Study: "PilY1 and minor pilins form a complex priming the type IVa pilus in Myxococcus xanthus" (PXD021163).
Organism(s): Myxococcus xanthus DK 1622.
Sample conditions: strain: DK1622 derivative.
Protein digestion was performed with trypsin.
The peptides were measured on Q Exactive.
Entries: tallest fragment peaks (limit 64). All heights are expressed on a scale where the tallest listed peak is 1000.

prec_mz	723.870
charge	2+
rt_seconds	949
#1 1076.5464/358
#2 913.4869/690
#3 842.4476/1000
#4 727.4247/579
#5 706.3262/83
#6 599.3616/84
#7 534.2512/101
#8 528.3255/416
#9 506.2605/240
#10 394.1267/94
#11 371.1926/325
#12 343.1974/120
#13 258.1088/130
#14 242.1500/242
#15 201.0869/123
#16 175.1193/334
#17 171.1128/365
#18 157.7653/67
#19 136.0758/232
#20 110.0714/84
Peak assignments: {"y8": 842.4476, "y9": 913.4869, "y7": 727.4247, "y4": 528.3255, "b2": 171.1128, "y10": 1076.5464, "y1": 175.1193, "b4": 371.1926, "b3": 242.1500, "a5": 506.2605, "Imm-Y": 136.0758, "int GAE": 258.1088, "int AE": 201.0869, "a4": 343.1974, "b5": 534.2512, "y5": 599.3616}
Rank 1: LGAEYADGAAPQKR - 99%
Modified residues: none | Molecular formula: C62H99N19O21 | Theoretical neutral mass: 1445.7263 Da | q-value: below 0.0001 | Source protein: Dipeptidase (MXAN_6589, Q1CY13) | Residues: 273-286 | Species: Myxococcus xanthus | Order not fixed by the main ion series: L1-G2, G8-A9, P11-K13